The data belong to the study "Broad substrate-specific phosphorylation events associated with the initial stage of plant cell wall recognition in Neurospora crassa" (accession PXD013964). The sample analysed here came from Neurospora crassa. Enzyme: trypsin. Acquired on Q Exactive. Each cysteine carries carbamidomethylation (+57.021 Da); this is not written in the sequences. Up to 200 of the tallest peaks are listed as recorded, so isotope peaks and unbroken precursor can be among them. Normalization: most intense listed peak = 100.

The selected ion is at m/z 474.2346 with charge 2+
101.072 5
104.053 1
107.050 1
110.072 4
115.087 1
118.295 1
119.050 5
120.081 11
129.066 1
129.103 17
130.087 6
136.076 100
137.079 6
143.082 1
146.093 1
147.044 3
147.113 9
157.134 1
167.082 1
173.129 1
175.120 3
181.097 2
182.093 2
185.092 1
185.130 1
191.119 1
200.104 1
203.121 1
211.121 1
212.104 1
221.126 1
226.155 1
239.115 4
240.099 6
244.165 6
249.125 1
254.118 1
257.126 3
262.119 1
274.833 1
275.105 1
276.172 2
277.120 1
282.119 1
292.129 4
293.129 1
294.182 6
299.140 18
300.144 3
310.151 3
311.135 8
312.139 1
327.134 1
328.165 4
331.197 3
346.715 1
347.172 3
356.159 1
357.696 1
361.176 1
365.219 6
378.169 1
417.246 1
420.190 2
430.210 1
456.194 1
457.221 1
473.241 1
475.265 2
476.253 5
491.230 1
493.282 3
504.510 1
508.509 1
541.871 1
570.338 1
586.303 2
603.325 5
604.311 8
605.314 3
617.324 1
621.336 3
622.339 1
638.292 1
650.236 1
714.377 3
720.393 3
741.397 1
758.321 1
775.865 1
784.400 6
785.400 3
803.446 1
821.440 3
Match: YYQQAFK 99%
Modified residues: none
Theoretical neutral mass: 946.4549 Da
Error: -0.2 ppm
Share of listed intensity explained: 71%
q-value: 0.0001
Protein match: Cytochrome c oxidase subunit 7, mitochondrial (NCU04114, Q7S7U5)
Location: 17-23
Organism: Neurospora crassa
Measured neutral mass: 946.455 Da
Annotation:
y1: 147.11
y2: 294.18
y3: 365.22
y4: 493.28
y5: 621.34
y6: 784.40
b2: 327.13
y1-H2O: 129.10
y1-NH3: 130.09
y2-H2O: 276.17
y4-H2O: 475.27
y4-NH3: 476.25
y5-NH3: 604.31
a2: 299.14
QA internal: 200.10
QQ internal: 257.13
YQ internal: 292.13
QQA internal: 328.17
QAF internal: 347.17
YQQ internal: 420.19
imm Q: 101.07
imm F: 120.08
imm Y: 136.08
imm Y M+1: 137.08
a2 M+1: 300.14
y5-NH3 M+1: 605.31
y5 M+1: 622.34
y6 M+1: 785.40